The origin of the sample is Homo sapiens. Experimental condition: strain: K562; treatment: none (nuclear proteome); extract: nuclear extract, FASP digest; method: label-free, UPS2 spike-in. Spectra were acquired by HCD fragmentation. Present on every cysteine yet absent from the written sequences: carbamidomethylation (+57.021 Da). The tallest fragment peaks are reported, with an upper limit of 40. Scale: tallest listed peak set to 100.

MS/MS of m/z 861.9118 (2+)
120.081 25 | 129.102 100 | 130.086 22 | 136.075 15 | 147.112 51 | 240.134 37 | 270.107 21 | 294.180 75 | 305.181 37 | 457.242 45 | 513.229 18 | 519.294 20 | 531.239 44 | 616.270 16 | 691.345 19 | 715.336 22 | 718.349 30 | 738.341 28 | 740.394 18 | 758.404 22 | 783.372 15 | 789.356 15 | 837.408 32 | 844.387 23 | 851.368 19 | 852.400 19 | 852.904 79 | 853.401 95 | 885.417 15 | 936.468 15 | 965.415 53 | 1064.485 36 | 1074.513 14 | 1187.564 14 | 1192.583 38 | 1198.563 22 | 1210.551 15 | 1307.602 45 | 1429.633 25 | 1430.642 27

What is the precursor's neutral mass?
1721.809 Da; that is (m/z − 1.00728) times 2.

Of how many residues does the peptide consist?
Its length is 14 residues.

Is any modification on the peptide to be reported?
No, none to report.

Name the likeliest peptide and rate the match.
GTEKDKVNCSFYFK, probability 99%

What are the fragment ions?
  147.112 y1
  294.180 y2
  457.242 y3
  691.345 y5
  851.368 y6
  965.415 y7
  1064.485 y8
  1192.583 y9
  1307.602 y10
  718.349 y11++
  531.239 b5
  758.404 b7
  1429.633 b12
  129.102 y1-H2O
  130.086 y1-NH3
  270.107 b3-H2O
  513.229 b5-H2O
  740.394 b7-H2O
  852.904 precursor-H2O++
  853.401 precursor-NH3++
  120.081 imm. F
  136.075 imm. Y
  1430.642 b12 isotope